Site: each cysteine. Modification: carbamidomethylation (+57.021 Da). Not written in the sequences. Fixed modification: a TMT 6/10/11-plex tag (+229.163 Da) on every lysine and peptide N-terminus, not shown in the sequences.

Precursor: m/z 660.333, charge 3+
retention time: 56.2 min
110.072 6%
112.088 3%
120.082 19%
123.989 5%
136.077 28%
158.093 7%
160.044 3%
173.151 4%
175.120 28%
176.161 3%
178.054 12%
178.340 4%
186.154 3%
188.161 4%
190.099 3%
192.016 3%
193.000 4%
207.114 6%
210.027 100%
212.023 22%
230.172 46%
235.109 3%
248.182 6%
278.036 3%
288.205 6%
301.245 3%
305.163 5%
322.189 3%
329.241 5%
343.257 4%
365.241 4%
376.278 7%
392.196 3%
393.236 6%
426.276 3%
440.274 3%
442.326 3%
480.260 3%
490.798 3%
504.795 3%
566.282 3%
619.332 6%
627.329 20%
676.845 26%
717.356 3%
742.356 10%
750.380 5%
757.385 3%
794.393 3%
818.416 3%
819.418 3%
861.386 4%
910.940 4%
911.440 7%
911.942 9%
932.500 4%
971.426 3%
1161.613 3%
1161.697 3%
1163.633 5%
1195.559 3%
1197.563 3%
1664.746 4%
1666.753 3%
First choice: YKEENDDFASFR
Match probability: 0.99
Monoisotopic mass: 1977.9838 Da | Backbone bonds with an ion: 8 of 11 | Protein: Histidine-rich glycoprotein (HRG, P04196) | Location: 165-176 | Taxon: Homo sapiens | Observed mass: 1977.977 Da | Order not fixed by the main ion series: K2-E3, N5-D6, A9-S10
Explained peaks:
175.12 y1
322.19 y2
480.26 y4
627.33 y5
742.36 y6
971.43 y8
393.24 b1
440.27 b3(2+)
504.80 b4(2+)
619.33 b6(2+)
676.85 b7(2+)
750.38 b8(2+)
158.09 y1-17
305.16 y2-17
392.20 y3-17
365.24 a1
112.09 immonium R-17
120.08 immonium F
136.08 immonium Y
230.17 whole tag

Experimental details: The study's record names Homo sapiens and Rattus norvegicus. Enzyme used for proteolysis: trypsin. The fragmentation method was HCD, and the measurements were made on Orbitrap Fusion Lumos.